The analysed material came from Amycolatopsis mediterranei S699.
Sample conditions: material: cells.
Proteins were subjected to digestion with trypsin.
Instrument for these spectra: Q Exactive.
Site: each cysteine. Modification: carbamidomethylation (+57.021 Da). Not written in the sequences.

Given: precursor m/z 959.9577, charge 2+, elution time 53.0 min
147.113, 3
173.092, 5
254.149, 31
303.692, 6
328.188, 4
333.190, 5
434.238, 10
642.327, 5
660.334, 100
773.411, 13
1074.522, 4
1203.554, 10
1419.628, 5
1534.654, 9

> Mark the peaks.
y1 = 147.113; y2 = 333.190; y3 = 434.238; y5 = 660.334; y6 = 773.411; y8 = 1074.522; y9 = 1203.554; y11 = 1419.628; y12 = 1534.654; b2 = 173.092; y5-H2O = 642.327; b3-H2O = 254.149; internal VLD = 328.188

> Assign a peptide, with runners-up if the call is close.
#1 ATVLDSEEDWIPETWK | confident

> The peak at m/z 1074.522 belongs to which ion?
m/z 1074.522 is labelled y8, which refers to the last 8 residues (DWIPETWK), charge 1+.

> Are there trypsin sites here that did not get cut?
Zero missed sites.

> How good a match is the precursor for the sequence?
m/z calculated: 959.9571. Resulting error: +0.6 ppm.